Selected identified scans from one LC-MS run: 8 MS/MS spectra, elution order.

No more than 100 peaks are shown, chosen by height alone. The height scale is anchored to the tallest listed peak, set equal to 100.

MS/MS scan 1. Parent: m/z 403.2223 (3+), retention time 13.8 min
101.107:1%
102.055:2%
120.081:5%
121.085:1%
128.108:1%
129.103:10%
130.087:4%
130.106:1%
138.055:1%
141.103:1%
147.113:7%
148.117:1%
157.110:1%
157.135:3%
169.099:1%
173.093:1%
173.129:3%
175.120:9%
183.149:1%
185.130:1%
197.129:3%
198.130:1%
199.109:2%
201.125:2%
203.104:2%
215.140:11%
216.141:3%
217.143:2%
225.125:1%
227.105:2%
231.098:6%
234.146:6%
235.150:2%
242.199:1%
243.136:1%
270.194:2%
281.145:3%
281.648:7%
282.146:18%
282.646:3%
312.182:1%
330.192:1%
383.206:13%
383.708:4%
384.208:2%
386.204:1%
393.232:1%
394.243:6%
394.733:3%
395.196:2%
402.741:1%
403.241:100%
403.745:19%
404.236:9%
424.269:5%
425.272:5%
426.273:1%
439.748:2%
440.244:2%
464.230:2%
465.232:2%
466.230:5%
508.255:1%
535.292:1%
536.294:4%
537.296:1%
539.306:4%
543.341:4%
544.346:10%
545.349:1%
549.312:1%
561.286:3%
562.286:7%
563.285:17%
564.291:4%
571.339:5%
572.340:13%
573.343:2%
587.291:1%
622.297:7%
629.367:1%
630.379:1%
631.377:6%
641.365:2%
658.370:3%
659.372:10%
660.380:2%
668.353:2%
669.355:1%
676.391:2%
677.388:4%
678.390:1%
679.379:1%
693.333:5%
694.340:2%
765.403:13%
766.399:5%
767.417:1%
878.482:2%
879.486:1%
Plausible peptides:
* VTELPEVQHR, probability 99%
Elemental formula: C52H86N16O17
Monoisotopic mass: 1206.6357 Da
Error: +7.8 ppm
Taxon: Nitratidesulfovibrio vulgaris
Residues the ladder does not order: V1-T2
Explained peaks: 175.120 = y1, 312.182 = y2, 440.244 = y3, 539.306 = y4, 668.353 = y5, 765.403 = y6, 383.206 = y6²⁺, 878.482 = y7, 439.748 = y7²⁺, 201.125 = b2, 157.110 = y1-H2O, 173.129 = a2, 102.055 = imm E, 383.708 = y6²⁺ 13C, 384.208 = y6²⁺ 13C2, 669.355 = y5 13C, 766.399 = y6 13C, 879.486 = y7 13C
Likely also present: RIPGFSK, charge 2, m/z 402.74; its peaks: 147.113 = y1, 234.146 = y2, 270.194 = b2, 424.269 = b4, 535.292 = y5, 571.339 = b5, 658.370 = b6

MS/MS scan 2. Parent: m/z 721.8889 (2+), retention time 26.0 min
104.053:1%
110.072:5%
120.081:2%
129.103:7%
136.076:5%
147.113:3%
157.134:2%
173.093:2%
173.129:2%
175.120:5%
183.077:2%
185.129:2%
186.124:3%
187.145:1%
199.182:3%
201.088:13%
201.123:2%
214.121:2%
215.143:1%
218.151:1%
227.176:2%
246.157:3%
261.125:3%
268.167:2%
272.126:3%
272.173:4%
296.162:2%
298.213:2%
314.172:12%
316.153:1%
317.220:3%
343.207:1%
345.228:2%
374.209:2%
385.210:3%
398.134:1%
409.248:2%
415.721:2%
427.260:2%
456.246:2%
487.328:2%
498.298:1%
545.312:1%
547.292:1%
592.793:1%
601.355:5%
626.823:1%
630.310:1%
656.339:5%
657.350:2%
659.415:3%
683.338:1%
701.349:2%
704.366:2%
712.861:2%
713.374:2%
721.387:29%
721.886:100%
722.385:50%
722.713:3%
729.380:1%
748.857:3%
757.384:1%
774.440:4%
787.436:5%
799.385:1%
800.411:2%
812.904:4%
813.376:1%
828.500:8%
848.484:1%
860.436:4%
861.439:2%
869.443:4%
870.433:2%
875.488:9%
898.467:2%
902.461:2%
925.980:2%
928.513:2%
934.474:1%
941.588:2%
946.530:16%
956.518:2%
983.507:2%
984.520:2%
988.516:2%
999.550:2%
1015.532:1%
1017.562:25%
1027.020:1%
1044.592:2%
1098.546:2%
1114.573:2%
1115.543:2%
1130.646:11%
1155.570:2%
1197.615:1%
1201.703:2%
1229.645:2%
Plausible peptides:
* GRDVLDIEAEGIR, probability 90%
Elemental formula: C60H103N19O22
Monoisotopic mass: 1441.7525 Da
Error: +7.4 ppm
Taxon: Nitratidesulfovibrio vulgaris
Residues the ladder does not order: G1-R2, D3-V4, A9-E10
Explained peaks: 175.120 = y1, 345.228 = y3, 545.312 = y5, 787.436 = y7, 902.461 = y8, 1015.532 = y9, 1229.645 = y11, 656.339 = b6, 385.210 = b7²⁺, 898.467 = b8, 1098.546 = b10, 1155.570 = b11, 713.374 = parent-NH3²⁺, 721.886 = parent²⁺, 722.385 = parent²⁺ 13C
Likely also present: EAIIAATDTAGIVAK, charge 2, m/z 722.41; its peaks: 147.113 = y1, 201.088 = b2, 218.151 = y2, 314.172 = b3, 317.220 = y3, 427.260 = b4, 487.328 = y5, 659.415 = y7, 774.440 = y8, 875.488 = y9, 946.530 = y10, 1017.562 = y11, 1130.646 = y12

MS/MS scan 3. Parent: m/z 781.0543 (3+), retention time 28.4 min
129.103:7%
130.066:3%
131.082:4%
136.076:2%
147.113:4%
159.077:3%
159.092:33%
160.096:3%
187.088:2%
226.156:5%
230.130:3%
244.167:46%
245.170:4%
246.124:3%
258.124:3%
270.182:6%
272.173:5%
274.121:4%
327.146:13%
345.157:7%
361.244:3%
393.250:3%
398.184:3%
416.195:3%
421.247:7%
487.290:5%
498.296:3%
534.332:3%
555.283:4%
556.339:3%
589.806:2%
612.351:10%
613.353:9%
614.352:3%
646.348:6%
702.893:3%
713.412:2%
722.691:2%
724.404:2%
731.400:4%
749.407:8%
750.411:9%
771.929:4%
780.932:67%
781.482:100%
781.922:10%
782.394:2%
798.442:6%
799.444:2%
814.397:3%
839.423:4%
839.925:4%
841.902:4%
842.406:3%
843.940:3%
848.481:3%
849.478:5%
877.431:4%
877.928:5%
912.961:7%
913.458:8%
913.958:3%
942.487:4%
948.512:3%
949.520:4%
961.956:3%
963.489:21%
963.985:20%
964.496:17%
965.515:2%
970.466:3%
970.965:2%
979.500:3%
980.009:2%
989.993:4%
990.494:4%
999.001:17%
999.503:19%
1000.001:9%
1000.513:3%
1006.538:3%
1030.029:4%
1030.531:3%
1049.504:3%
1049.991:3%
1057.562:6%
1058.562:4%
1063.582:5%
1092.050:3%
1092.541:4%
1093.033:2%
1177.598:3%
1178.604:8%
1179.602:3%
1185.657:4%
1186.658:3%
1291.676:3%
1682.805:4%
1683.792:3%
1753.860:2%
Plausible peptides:
* ASWATFDDYVKGTTPVDKDPK, probability 99%
Elemental formula: C106H157N25O35
Monoisotopic mass: 2340.1274 Da
Error: +5.8 ppm
Taxon: Nitratidesulfovibrio vulgaris
Residues the ladder does not order: A1-S2, Y9-V10, G12-T14, P15-D17, K18-D19
Explained peaks: 147.113 = y1, 244.167 = y2, 487.290 = y4, 798.442 = y7, 1057.562 = y10, 1185.657 = y11, 724.404 = y13²⁺, 839.423 = y15²⁺, 912.961 = y16²⁺, 963.489 = y17²⁺, 999.001 = y18²⁺, 1092.050 = y19²⁺, 159.077 = b2, 345.157 = b3, 416.195 = b4, 1049.504 = b19²⁺, 129.103 = y1-H2O, 226.156 = y2-H2O, 989.993 = y18-H2O²⁺, 327.146 = b3-H2O, 398.184 = b4-H2O, 131.082 = a2, 230.130 = internal WA-CO, 246.124 = internal SW-CO, 258.124 = internal WA, 274.121 = internal SW, 555.283 = internal PVDKD, 136.076 = imm Y, 159.092 = imm W, 160.096 = imm W 13C, 245.170 = y2 13C, 799.444 = y7 13C, 839.925 = y15²⁺ 13C, 913.458 = y16²⁺ 13C, 913.958 = y16²⁺ 13C2, 963.985 = y17²⁺ 13C, 990.494 = y18-H2O²⁺ 13C, 999.503 = y18²⁺ 13C, 1000.001 = y18²⁺ 13C2, 1058.562 = y10 13C, 1186.658 = y11 13C
Likely also present: VGLLDVDVHGPSVPR, charge 2, m/z 780.44; its peaks: 270.182 = b3, 272.173 = y2, 498.296 = b5, 612.351 = y6, 749.407 = y7, 848.481 = y8, 1177.598 = y11

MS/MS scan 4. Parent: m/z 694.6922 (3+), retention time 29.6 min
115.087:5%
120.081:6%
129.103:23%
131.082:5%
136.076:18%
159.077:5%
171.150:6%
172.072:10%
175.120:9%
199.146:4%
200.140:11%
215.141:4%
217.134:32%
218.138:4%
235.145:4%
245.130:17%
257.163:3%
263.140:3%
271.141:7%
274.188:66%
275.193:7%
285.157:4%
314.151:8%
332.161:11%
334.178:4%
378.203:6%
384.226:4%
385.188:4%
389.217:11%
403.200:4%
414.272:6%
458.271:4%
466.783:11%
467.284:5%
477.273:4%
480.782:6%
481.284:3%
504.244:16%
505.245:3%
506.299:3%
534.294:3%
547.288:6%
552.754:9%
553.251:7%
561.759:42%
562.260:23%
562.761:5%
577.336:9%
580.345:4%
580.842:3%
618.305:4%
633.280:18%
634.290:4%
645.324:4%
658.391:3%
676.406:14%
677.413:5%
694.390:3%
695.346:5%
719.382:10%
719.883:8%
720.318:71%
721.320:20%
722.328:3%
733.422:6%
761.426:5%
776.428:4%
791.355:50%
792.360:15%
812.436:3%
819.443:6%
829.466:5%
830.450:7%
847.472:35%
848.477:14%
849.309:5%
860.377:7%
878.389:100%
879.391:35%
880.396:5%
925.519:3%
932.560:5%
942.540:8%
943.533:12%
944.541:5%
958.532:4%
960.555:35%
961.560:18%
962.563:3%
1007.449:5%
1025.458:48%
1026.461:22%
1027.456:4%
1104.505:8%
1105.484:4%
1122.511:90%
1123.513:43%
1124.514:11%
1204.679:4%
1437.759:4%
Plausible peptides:
* AKTLYVGNLPFSASEDDVR, probability 98%
Elemental formula: C92H144N24O31
Monoisotopic mass: 2081.0429 Da
Error: +5.7 ppm
Taxon: Nitratidesulfovibrio vulgaris
Residues the ladder does not order: A1-K2, T3-L4
Explained peaks: 175.120 = y1, 274.188 = y2, 389.217 = y3, 504.244 = y4, 633.280 = y5, 720.318 = y6, 791.355 = y7, 878.389 = y8, 1025.458 = y9, 1122.511 = y10, 561.759 = y10²⁺, 618.305 = y11²⁺, 200.140 = b2, 414.272 = b4, 577.336 = b5, 676.406 = b6, 733.422 = b7, 847.472 = b8, 960.555 = b9, 480.782 = b9²⁺, 1204.679 = b11, 257.163 = y2-NH3, 860.377 = y8-H2O, 1007.449 = y9-H2O, 1104.505 = y10-H2O, 1105.484 = y10-NH3, 552.754 = y10-H2O²⁺, 658.391 = b6-H2O, 829.466 = b8-H2O, 830.450 = b8-NH3, 942.540 = b9-H2O, 943.533 = b9-NH3, 932.560 = a9, 131.082 = internal SA-CO, 159.077 = internal SA, 172.072 = internal GN, 215.141 = internal TL, 217.134 = internal PF-CO, 235.145 = internal YV-CO, 245.130 = internal PF, 263.140 = internal YV, 271.141 = internal VGN, 285.157 = internal GNL, 314.151 = internal PFS-H2O, 332.161 = internal PFS, 378.203 = internal TLY, 384.226 = internal VGNL, 403.200 = internal PFSA, 477.273 = internal TLYV, 506.299 = internal KTLY, 120.081 = imm F, 136.076 = imm Y, 218.138 = internal PF-CO 13C, 275.193 = y2 13C, 481.284 = b9²⁺ 13C, 505.245 = y4 13C, 553.251 = y10-H2O²⁺ 13C, 562.260 = y10²⁺ 13C, 562.761 = y10²⁺ 13C2, 677.413 = b6 13C, 721.320 = y6 13C, 722.328 = y6 13C2, 792.360 = y7 13C, 848.477 = b8 13C, 879.391 = y8 13C, 880.396 = y8 13C2, 944.541 = b9-NH3 13C, 961.560 = b9 13C, 962.563 = b9 13C2, 1026.461 = y9 13C, 1027.456 = y9 13C2, 1123.513 = y10 13C, 1124.514 = y10 13C2

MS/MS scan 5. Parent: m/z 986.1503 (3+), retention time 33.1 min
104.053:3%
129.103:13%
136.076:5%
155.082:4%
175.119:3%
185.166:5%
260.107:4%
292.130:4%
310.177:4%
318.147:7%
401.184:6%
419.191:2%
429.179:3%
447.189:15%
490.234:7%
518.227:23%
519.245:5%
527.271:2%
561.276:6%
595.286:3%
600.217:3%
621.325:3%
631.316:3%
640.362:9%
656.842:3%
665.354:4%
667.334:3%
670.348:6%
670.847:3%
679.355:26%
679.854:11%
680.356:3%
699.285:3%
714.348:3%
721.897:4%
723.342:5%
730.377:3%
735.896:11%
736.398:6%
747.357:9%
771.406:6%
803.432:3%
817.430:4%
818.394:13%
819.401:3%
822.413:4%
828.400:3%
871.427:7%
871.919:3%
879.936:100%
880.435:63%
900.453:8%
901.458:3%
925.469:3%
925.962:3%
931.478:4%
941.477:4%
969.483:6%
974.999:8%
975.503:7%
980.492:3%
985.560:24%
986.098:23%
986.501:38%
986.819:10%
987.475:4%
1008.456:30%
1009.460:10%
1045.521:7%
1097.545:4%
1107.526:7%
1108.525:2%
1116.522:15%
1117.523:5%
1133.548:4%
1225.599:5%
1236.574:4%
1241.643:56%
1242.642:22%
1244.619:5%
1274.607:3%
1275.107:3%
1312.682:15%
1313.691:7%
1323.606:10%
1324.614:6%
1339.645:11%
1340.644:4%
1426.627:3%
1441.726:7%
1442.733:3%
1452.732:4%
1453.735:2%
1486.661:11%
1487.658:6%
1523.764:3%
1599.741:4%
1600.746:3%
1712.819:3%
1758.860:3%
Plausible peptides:
* RAPMAIMESEKIIYSEVPEDEEVYK, probability 99%
Elemental formula: C130H206N30O44S2
Monoisotopic mass: 2955.4246 Da
Error: +1.5 ppm
Taxon: Methanococcus maripaludis
Residues the ladder does not order: R1-A5, S9-E10, P18-D20, Y24-K25
Explained peaks: 310.177 = y2, 667.334 = y5, 1008.456 = y8, 1107.526 = y9, 1236.574 = y10, 1323.606 = y11, 1486.661 = y12, 1599.741 = y13, 1712.819 = y14, 527.271 = b5, 640.362 = b6, 771.406 = b7, 900.453 = b8, 1116.522 = b10, 1244.619 = b11, 679.355 = b12²⁺, 735.896 = b13²⁺, 817.430 = b14²⁺, 925.469 = b16²⁺, 974.999 = b17²⁺, 1274.607 = b22²⁺, 129.103 = y1-H2O, 670.348 = b12-H2O²⁺, 600.217 = internal PEDEE, 699.285 = internal PEDEEV, 104.053 = imm M, 136.076 = imm Y, 670.847 = b12-H2O²⁺ 13C, 679.854 = b12²⁺ 13C, 680.356 = b12²⁺ 13C2, 736.398 = b13²⁺ 13C, 901.458 = b8 13C, 975.503 = b17²⁺ 13C, 1009.460 = y8 13C, 1108.525 = y9 13C, 1117.523 = b10 13C, 1275.107 = b22²⁺ 13C, 1324.614 = y11 13C, 1487.658 = y12 13C, 1600.746 = y13 13C

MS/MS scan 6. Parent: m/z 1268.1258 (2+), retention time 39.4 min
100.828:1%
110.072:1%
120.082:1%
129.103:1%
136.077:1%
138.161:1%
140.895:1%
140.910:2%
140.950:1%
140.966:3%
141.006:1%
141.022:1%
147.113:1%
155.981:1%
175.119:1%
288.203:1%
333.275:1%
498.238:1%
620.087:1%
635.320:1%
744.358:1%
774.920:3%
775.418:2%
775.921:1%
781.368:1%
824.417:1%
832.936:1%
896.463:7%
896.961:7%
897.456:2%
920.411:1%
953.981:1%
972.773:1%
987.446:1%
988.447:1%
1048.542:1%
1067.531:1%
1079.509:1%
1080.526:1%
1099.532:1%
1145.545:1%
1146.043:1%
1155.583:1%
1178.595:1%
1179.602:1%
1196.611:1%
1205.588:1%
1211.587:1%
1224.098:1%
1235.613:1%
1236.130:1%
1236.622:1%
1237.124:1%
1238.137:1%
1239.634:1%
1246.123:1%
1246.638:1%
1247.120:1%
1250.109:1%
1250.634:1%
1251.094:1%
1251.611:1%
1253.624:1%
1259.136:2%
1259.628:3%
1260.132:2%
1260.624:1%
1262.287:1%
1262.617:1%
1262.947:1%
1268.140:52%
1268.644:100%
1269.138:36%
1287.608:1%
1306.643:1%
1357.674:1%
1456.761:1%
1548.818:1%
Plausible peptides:
* GSGGSGLLDAGDTLRVPFAESMELR, probability 90%
Elemental formula: C107H175N31O38S
Monoisotopic mass: 2534.2435 Da
Error: -2.5 ppm
Taxon: Nitratidesulfovibrio vulgaris
Residues the ladder does not order: S2-L8, A10-D12, T13-R15, P17-E20, S21-E23
Explained peaks: 175.119 = y1, 288.203 = y2, 635.320 = y5, 1079.509 = y9, 1178.595 = y10, 1548.818 = y13, 774.920 = y13²⁺, 896.463 = y16²⁺, 953.981 = y17²⁺, 1239.634 = y24²⁺, 744.358 = b9, 987.446 = b12, 1357.674 = b15, 1456.761 = b16, 498.238 = b7-H2O, 1259.136 = parent-H2O²⁺, 1259.628 = parent-NH3²⁺, 1268.140 = parent²⁺, 120.082 = imm F, 775.418 = y13²⁺ 13C, 775.921 = y13²⁺ 13C2, 896.961 = y16²⁺ 13C, 897.456 = y16²⁺ 13C2, 988.447 = b12 13C, 1179.602 = y10 13C, 1260.132 = parent-NH3²⁺ 13C, 1260.624 = parent-NH3²⁺ 13C2, 1268.644 = parent²⁺ 13C, 1269.138 = parent²⁺ 13C2

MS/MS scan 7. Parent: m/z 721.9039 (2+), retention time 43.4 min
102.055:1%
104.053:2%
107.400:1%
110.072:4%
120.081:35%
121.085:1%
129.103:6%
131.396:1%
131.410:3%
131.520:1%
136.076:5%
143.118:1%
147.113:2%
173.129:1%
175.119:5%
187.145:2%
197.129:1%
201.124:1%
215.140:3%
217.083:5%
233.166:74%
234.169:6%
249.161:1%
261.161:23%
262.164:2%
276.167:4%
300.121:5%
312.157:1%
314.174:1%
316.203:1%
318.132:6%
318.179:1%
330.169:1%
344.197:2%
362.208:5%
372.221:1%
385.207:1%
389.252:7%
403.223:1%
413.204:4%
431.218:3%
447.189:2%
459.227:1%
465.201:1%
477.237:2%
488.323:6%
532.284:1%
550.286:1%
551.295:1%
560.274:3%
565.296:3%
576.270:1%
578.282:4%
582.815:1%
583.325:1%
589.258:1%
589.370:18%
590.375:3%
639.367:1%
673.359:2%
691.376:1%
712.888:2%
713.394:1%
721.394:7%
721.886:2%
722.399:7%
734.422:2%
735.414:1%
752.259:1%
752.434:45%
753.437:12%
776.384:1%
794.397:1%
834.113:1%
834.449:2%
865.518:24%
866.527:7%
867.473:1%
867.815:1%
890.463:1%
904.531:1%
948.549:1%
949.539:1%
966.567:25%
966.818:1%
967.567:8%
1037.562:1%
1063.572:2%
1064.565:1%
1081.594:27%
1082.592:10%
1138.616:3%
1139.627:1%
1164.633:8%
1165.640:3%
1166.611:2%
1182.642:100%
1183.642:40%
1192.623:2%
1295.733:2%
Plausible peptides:
* FITDTLYTVLTR, probability 99%
Elemental formula: C67H107N15O20
Monoisotopic mass: 1441.7817 Da
Error: +8.0 ppm
Taxon: Nitratidesulfovibrio vulgaris
Residues the ladder does not order: none
Explained peaks: 175.119 = y1, 276.167 = y2, 389.252 = y3, 488.323 = y4, 589.370 = y5, 752.434 = y6, 865.518 = y7, 966.567 = y8, 1081.594 = y9, 1182.642 = y10, 1295.733 = y11, 261.161 = b2, 362.208 = b3, 477.237 = b4, 578.282 = b5, 691.376 = b6, 734.422 = y6-H2O, 735.414 = y6-NH3, 948.549 = y8-H2O, 949.539 = y8-NH3, 1164.633 = y10-H2O, 582.815 = y10-H2O²⁺, 639.367 = y11-H2O²⁺, 344.197 = b3-H2O, 459.227 = b4-H2O, 560.274 = b5-H2O, 673.359 = b6-H2O, 233.166 = a2, 550.286 = a5, 173.129 = internal TV-CO, 187.145 = internal IT-CO, 197.129 = internal IT-H2O, 201.124 = internal TV, 215.140 = internal IT, 217.083 = internal TD, 300.121 = internal TDT-H2O, 312.157 = internal ITD-H2O, 318.132 = internal TDT, 330.169 = internal ITD, 431.218 = internal ITDT, 120.081 = imm F, 136.076 = imm Y, 121.085 = imm F 13C, 234.169 = a2 13C, 262.164 = b2 13C, 590.375 = y5 13C, 753.437 = y6 13C, 866.527 = y7 13C, 967.567 = y8 13C, 1082.592 = y9 13C, 1165.640 = y10-H2O 13C, 1183.642 = y10 13C

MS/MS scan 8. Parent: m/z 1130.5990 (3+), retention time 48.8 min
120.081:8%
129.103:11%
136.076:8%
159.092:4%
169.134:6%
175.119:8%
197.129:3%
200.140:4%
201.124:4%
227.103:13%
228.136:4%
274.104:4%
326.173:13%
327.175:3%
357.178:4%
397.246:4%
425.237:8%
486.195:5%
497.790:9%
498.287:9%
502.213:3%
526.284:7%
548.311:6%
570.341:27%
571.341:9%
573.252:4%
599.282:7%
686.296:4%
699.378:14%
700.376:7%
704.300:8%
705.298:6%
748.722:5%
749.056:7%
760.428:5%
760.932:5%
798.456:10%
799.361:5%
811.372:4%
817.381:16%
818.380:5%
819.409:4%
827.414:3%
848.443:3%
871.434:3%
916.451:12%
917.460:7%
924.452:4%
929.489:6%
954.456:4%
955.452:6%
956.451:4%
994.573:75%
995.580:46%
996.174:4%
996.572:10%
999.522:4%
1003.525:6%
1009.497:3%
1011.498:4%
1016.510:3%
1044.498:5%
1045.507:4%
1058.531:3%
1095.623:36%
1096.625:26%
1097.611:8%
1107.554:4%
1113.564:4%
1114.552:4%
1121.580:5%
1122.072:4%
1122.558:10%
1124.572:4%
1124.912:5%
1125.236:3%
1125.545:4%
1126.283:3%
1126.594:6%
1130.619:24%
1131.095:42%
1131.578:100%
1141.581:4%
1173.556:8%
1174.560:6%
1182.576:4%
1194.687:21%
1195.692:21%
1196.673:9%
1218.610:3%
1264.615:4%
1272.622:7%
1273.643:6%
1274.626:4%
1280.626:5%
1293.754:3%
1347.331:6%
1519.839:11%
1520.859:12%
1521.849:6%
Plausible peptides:
* TGDIDAMLVQEVLGQNADPEVVTPVVEPANIR, probability 90%
Elemental formula: C146H241N39O51S
Monoisotopic mass: 3388.7184 Da
Error: +16.7 ppm
Taxon: Nitratidesulfovibrio vulgaris
Residues the ladder does not order: T1-D3, I4-D5, L13-D18, P19-E20, P24-V25, P28-I31
Explained peaks: 175.119 = y1, 570.341 = y5, 699.378 = y6, 798.456 = y7, 994.573 = y9, 497.790 = y9²⁺, 1095.623 = y10, 548.311 = y10²⁺, 1194.687 = y11, 1293.754 = y12, 1519.839 = y14, 760.428 = y14²⁺, 274.104 = b3, 502.213 = b5, 573.252 = b6, 704.300 = b7, 817.381 = b8, 916.451 = b9, 1044.498 = b10, 1173.556 = b11, 1272.622 = b12, 686.296 = b7-H2O, 799.361 = b8-H2O, 1016.510 = a10, 1124.572 = parent-H2O³⁺, 169.134 = internal PV-CO, 197.129 = internal PV, 200.140 = internal VQ-CO, 201.124 = internal VT, 227.103 = internal PE, 228.136 = internal VQ, 326.173 = internal PEV, 357.178 = internal VQE, 397.246 = internal VVTP, 327.175 = internal PEV 13C, 498.287 = y9²⁺ 13C, 571.341 = y5 13C, 700.376 = y6 13C, 705.298 = b7 13C, 760.932 = y14²⁺ 13C, 818.380 = b8 13C, 917.460 = b9 13C, 995.580 = y9 13C, 1045.507 = b10 13C, 1096.625 = y10 13C, 1124.912 = parent-H2O³⁺ 13C, 1174.560 = b11 13C, 1195.692 = y11 13C

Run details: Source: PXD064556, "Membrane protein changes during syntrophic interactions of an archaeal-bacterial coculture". The study covers Nitratidesulfovibrio vulgaris str. Hildenborough and Methanococcus maripaludis S2. Sample details: material: whole cells; medium: CCMA medium, anaerobic, 37 °C; time: stationary phase. Digestion of the proteins employed trypsin. The fragmentation method was HCD, and the measurements were made on Orbitrap Exploris 480.